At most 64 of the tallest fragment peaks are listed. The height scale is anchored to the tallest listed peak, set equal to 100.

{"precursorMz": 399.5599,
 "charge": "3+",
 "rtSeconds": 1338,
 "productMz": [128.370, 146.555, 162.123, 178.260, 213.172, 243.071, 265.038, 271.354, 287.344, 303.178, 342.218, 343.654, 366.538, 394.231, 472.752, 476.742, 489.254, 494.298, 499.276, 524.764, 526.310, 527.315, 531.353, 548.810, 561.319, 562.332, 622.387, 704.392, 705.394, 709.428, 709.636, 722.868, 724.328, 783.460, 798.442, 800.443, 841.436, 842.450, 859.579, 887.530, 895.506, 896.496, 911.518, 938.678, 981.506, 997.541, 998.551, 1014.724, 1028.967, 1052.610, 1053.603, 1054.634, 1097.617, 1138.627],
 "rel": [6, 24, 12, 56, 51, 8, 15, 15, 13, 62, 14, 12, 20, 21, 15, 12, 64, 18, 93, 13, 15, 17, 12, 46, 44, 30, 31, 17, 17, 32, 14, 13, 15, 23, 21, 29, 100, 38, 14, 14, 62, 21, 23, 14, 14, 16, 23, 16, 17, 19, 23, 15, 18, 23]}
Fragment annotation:
c(2): 303.178
c(3): 489.254
z(4): 494.298
c(7)^2+: 499.276
z(8)^2+: 526.310
c(8)^2+: 548.810
z(5): 622.387
c(5): 704.392
z(6): 709.428
c(6): 841.436
z(7): 895.506
y(7): 911.518
c(7): 997.541
z(8)+H: 1052.610
Candidate sequences: {"ERWSKHRVV": 0.99}
Monoisotopic mass: 1195.6574 Da
Mass error: +0.4 ppm
Explained intensity: 43%
Protein: Cytoplasmic dynein 1 intermediate chain 2 (DYNC1I2, Q13409)
Location: 274-282
Species: Homo sapiens
Observed mass: 1195.658 Da

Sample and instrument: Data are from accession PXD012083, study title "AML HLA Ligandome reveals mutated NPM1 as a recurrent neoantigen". Biological source: Homo sapiens. The sample: clinical group: acute myeloid leukemia; extract: HLA-bound peptides (immunoprecipitation). The peptides were analyzed without enzymatic digestion. Spectra were acquired by EThcD fragmentation.